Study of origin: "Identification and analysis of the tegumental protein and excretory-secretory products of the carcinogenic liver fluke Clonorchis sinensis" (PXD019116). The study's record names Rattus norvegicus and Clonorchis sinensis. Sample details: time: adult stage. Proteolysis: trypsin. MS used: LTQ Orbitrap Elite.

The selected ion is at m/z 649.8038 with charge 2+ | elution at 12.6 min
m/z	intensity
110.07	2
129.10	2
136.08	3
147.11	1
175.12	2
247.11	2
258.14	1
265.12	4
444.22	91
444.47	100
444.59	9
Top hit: EYIC(cam)TEDLQK, 60%
Precursor neutral mass: 1297.593 Da
Fragment matches: 265.12 (a2), 136.08 (Imm-Y), 129.10 (y1-H2O), 258.14 (y2-NH3), 147.11 (y1)